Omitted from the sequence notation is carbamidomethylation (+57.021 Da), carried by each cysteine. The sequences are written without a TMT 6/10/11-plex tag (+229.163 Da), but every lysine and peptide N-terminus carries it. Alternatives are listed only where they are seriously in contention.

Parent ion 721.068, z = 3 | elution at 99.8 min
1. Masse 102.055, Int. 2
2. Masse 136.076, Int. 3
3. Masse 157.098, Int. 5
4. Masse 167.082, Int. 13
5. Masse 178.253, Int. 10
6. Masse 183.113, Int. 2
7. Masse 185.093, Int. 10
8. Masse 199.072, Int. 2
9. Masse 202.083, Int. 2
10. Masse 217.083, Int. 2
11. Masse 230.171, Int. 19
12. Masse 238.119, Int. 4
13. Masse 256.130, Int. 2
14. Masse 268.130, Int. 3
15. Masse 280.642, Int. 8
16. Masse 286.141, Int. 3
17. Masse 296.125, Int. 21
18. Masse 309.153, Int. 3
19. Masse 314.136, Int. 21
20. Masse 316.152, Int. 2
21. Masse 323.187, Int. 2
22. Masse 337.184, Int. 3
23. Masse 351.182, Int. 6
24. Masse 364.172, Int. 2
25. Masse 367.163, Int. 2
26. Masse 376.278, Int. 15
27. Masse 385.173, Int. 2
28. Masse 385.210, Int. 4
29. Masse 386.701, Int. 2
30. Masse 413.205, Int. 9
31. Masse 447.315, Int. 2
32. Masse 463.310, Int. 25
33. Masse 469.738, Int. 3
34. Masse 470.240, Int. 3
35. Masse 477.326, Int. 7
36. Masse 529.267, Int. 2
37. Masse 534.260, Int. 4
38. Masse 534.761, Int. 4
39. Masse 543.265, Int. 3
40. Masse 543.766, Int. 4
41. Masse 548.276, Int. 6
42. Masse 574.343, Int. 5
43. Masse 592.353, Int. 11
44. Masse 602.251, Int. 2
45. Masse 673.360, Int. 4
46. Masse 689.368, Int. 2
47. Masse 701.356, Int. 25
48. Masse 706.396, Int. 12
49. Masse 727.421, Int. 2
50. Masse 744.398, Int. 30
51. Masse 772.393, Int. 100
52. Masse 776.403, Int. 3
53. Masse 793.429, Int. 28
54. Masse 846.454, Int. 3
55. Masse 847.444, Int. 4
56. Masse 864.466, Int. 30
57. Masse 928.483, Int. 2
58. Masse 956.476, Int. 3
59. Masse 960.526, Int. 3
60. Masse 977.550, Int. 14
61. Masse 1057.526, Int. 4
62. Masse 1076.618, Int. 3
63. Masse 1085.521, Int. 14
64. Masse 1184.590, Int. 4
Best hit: ALELADSYGATITYSK [60%]
Peak assignments:
1. Masse 102.055, Int. 2 = imm. E
2. Masse 136.076, Int. 3 = imm. Y
3. Masse 157.098, Int. 5 = unknown
4. Masse 167.082, Int. 13 = unknown
5. Masse 178.253, Int. 10 = unknown
6. Masse 183.113, Int. 2 = unknown
7. Masse 185.093, Int. 10 = unknown
8. Masse 199.072, Int. 2 = unknown
9. Masse 202.083, Int. 2 = unknown
10. Masse 217.083, Int. 2 = unknown
11. Masse 230.171, Int. 19 = cleaved tag
12. Masse 238.119, Int. 4 = unknown
13. Masse 256.130, Int. 2 = unknown
14. Masse 268.130, Int. 3 = unknown
15. Masse 280.642, Int. 8 = unknown
16. Masse 286.141, Int. 3 = unknown
17. Masse 296.125, Int. 21 = unknown
18. Masse 309.153, Int. 3 = unknown
19. Masse 314.136, Int. 21 = unknown
20. Masse 316.152, Int. 2 = unknown
21. Masse 323.187, Int. 2 = unknown
22. Masse 337.184, Int. 3 = unknown
23. Masse 351.182, Int. 6 = unknown
24. Masse 364.172, Int. 2 = unknown
25. Masse 367.163, Int. 2 = unknown
26. Masse 376.278, Int. 15 = y1
27. Masse 385.173, Int. 2 = unknown
28. Masse 385.210, Int. 4 = unknown
29. Masse 386.701, Int. 2 = unknown
30. Masse 413.205, Int. 9 = unknown
31. Masse 447.315, Int. 2 = unknown
32. Masse 463.310, Int. 25 = y2
33. Masse 469.738, Int. 3 = unknown
34. Masse 470.240, Int. 3 = unknown
35. Masse 477.326, Int. 7 = unknown
36. Masse 529.267, Int. 2 = unknown
37. Masse 534.260, Int. 4 = unknown
38. Masse 534.761, Int. 4 = unknown
39. Masse 543.265, Int. 3 = unknown
40. Masse 543.766, Int. 4 = unknown
41. Masse 548.276, Int. 6 = unknown
42. Masse 574.343, Int. 5 = unknown
43. Masse 592.353, Int. 11 = unknown
44. Masse 602.251, Int. 2 = unknown
45. Masse 673.360, Int. 4 = unknown
46. Masse 689.368, Int. 2 = unknown
47. Masse 701.356, Int. 25 = unknown
48. Masse 706.396, Int. 12 = unknown
49. Masse 727.421, Int. 2 = y4
50. Masse 744.398, Int. 30 = unknown
51. Masse 772.393, Int. 100 = unknown
52. Masse 776.403, Int. 3 = unknown
53. Masse 793.429, Int. 28 = unknown
54. Masse 846.454, Int. 3 = unknown
55. Masse 847.444, Int. 4 = unknown
56. Masse 864.466, Int. 30 = unknown
57. Masse 928.483, Int. 2 = unknown
58. Masse 956.476, Int. 3 = unknown
59. Masse 960.526, Int. 3 = unknown
60. Masse 977.550, Int. 14 = unknown
61. Masse 1057.526, Int. 4 = unknown
62. Masse 1076.618, Int. 3 = unknown
63. Masse 1085.521, Int. 14 = unknown
64. Masse 1184.590, Int. 4 = unknown

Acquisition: Sample: Desulfitobacterium hafniense DCB-2. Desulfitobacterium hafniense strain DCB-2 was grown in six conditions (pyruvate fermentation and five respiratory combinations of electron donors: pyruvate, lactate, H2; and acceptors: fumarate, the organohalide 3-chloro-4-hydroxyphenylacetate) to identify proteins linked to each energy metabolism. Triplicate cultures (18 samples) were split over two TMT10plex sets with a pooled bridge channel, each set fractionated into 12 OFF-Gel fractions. Experimental condition: strain: DCB-2; material: cells; extract: OFF-Gel peptide fraction; fraction: 02. The protease here was trypsin. How were the spectra acquired? On Orbitrap Fusion Lumos, using HCD.